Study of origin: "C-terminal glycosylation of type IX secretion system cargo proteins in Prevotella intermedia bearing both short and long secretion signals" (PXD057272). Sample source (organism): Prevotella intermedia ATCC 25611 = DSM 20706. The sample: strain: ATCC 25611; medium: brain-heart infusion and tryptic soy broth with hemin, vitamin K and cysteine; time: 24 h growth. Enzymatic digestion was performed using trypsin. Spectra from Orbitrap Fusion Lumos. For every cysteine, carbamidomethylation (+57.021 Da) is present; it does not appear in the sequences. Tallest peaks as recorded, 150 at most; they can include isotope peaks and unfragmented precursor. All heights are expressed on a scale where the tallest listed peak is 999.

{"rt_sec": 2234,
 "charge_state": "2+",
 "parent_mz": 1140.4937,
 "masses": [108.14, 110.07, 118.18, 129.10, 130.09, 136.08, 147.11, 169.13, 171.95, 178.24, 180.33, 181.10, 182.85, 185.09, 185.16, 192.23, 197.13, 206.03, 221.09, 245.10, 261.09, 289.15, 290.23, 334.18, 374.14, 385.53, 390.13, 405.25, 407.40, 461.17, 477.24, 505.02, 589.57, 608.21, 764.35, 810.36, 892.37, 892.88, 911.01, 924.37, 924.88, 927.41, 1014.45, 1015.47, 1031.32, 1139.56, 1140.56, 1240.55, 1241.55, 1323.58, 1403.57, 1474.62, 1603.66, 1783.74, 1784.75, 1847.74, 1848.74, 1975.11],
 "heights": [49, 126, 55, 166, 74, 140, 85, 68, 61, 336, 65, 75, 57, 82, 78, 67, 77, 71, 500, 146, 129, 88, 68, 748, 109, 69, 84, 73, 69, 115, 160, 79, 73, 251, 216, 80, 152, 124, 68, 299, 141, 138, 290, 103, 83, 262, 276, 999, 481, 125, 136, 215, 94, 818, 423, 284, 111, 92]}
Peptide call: YGLVPM[Oxidation]EAM[Dioxidation]PESYSAENTSR [85%]
Mods: oxidation on M6 and dioxidation on M9 | Monoisotopic mass: 2278.9722 Da | Intensity explained: 71% | Backbone bonds with an ion: 11 of 19 | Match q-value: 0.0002 | Order not fixed by the main ion series: Y1-G2, P5-E7, P10-E11, A15-E16, N17-R20
Annotated peaks:
477.24,y4+
764.35,y7+
927.41,y8+
1014.45,y9+
1240.55,y11+
1403.57,y12+
1474.62,y13+
1847.74,y16+
924.37,y16++
221.09,b2+
334.18,b3+
1603.66,b14+
1783.74,y16-CH4SO+
892.37,y16-CH4SO++
169.13,VP-CO internal
197.13,VP internal
245.10,PM[Oxidation] internal
261.09,M[Dioxidation]P internal
374.14,PM[Oxidation]E internal
390.13,M[Dioxidation]PE internal
461.17,EAM[Dioxidation]P internal
608.21,PM[Oxidation]EAM[Dioxidation] internal
136.08,imm(Y)
892.88,y16-CH4SO++ isotope
924.88,y16++ isotope
1241.55,y11+ isotope
1784.75,y16-CH4SO+ isotope
1848.74,y16+ isotope